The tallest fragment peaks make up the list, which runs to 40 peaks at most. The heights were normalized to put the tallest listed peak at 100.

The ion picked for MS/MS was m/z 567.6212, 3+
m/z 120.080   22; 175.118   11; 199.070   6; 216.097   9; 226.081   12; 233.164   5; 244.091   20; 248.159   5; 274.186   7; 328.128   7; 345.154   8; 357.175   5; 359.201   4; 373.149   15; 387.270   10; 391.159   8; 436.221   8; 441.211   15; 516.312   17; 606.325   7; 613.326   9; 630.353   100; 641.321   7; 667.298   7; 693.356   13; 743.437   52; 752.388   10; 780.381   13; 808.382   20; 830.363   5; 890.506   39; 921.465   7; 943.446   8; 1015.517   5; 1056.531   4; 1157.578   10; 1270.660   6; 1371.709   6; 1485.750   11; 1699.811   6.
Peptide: TNNTLTIIDSGIGMTK + a sodium ion in place of a proton (+21.982 Da) (site open)
Estimated confidence: 90%
Could also be: none
Neutral mass: 1699.842 Da
Fragment assignments: 693.36 [y(7)], 1485.75 [y(14)], 1157.58 [y(11)], 216.10 [b(2)], 436.22 [y(4)], 943.45 [y(9)], 606.33 [y(6)], 1371.71 [y(13)], 199.07 [b(2)-NH3], 1270.66 [y(12)], 248.16 [y(2)], 830.36 [y(8)], 1056.53 [y(10)]

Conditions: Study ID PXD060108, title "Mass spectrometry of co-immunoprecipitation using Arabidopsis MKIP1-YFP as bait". Source organism: Arabidopsis thaliana. Sample details: strain: Col-0; extract: anti-YFP co-immunoprecipitate. For digestion, trypsin was used. For these measurements the instrument was Q Exactive. The peak lists were processed by MaxQuant, which moves fragments of known charge to their 1+ m/z.